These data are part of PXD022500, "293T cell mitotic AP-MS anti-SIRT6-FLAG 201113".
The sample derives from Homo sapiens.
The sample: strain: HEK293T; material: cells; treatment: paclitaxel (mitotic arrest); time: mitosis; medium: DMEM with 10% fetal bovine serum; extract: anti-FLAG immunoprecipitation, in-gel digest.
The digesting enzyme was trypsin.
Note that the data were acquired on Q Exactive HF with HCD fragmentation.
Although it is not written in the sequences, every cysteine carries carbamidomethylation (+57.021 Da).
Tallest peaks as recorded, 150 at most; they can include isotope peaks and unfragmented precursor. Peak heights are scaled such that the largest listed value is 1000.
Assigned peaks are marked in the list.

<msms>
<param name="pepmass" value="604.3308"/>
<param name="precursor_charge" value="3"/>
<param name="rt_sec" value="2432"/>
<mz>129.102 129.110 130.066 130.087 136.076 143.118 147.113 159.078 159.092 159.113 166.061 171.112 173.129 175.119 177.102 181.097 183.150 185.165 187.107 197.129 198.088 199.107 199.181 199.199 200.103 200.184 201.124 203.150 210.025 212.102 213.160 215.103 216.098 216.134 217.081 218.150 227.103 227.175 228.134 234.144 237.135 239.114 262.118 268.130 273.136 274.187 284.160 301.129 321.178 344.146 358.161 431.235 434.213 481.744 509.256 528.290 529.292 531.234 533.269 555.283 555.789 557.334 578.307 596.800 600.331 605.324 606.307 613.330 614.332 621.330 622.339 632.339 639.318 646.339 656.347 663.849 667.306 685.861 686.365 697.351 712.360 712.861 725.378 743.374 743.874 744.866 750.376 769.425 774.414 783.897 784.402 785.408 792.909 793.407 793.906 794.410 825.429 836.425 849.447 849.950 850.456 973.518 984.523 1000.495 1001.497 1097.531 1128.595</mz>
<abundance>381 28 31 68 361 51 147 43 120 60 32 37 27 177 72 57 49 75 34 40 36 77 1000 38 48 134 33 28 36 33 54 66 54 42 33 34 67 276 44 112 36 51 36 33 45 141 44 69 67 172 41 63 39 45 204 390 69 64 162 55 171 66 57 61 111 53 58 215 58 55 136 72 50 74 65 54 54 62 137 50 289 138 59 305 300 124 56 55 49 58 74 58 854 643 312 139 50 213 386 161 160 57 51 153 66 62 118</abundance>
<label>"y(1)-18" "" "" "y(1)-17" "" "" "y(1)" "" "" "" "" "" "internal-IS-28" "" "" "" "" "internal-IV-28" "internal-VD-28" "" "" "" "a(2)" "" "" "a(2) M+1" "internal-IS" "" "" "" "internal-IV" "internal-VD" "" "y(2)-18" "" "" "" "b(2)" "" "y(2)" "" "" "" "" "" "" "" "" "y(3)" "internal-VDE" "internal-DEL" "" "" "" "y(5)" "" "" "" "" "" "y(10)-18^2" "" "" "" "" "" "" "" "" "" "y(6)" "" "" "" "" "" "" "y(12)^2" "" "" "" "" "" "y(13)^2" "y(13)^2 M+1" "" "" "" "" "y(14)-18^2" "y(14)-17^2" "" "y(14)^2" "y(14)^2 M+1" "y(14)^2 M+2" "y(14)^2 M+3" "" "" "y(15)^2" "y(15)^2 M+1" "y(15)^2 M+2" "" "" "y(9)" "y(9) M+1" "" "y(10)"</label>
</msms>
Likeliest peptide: IIVDELKQEVISTSSK with a sodium ion in place of a proton (+21.982 Da) (unlocalised) - good
Taxon: Homo sapiens